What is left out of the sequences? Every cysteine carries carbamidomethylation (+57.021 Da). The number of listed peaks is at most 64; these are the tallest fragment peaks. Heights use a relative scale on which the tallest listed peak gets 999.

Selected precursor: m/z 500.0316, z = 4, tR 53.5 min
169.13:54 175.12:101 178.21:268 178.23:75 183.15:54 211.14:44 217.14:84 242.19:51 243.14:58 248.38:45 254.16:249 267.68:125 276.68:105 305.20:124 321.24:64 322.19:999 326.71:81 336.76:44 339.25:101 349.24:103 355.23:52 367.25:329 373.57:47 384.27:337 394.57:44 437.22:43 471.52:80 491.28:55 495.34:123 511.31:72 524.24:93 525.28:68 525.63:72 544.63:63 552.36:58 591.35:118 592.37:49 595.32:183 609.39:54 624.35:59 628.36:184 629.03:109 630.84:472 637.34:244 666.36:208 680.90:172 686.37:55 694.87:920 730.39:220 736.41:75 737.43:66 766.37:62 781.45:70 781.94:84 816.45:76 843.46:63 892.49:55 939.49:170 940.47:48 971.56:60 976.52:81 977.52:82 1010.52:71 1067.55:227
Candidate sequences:
* RPIK(+114.04)GAAGRPLELSDFR (prob. 0.99)
Formula: C87H145N29O25 | Calculated monoisotopic mass: 1996.0966 Da | Precursor error: +0.3 ppm | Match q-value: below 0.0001 | Observed mass: 1996.097 Da
Peak annotations: 175.12 = y1; 322.19 = y2; 437.22 = y3; 524.24 = y4; 637.34 = y5; 766.37 = y6; 976.52 = y8; 595.32 = y10²⁺; 630.84 = y11²⁺; 666.36 = y12²⁺; 694.87 = y13²⁺; 254.16 = b2; 367.25 = b3; 609.39 = b4; 305.20 = b4²⁺; 737.43 = b6; 511.31 = b9²⁺; 680.90 = b12²⁺; 349.24 = b3-H2O; 592.37 = b4-NH3; 339.25 = a3; 183.15 = int. PI-CO; 211.14 = int. PI; 243.14 = int. LE; 977.52 = y8+i

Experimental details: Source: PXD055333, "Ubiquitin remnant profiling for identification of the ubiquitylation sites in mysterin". The sample was prepared from Homo sapiens. Digestion enzyme: trypsin. Peptides were fragmented with HCD and the spectra were recorded on Orbitrap Fusion Lumos.